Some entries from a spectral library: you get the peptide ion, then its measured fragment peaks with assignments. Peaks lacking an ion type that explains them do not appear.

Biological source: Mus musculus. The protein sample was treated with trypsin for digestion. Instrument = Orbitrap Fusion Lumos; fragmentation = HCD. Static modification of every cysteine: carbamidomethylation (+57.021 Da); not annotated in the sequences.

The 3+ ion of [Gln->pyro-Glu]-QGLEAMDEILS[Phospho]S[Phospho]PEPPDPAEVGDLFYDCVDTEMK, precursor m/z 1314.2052
169.098 → 16 (internal PA);
243.134 → 17 (internal LE);
254.150 → 16 (a3);
272.126 → 12 (internal VGD);
278.152 → 32 (y2);
282.145 → 21 (b3);
298.141 → 24 (internal PAE);
310.140 → 46 (internal PPD);
411.187 → 31 (b4);
464.216 → 18 (b5-H2O);
478.232 → 13 (internal PPDPA);
482.225 → 100 (b5);
508.244 → 34 (y4);
607.276 → 52 (internal PPDPAE);
613.267 → 40 (b6);
623.274 → 21 (y5);
722.337 → 14 (y6);
728.289 → 26 (b7);
857.336 → 37 (b8);
882.377 → 16 (y7);
970.429 → 16 (b9);
971.424 → 17 (b9 M+1);
997.390 → 26 (y8);
1083.517 → 14 (b10);
1149.489 → 46 (y20(2+));
1160.457 → 46 (y9);
1307.523 → 27 (y10);
1420.621 → 16 (y11);
1592.640 → 31 (y13)
Estimated probability: 0.99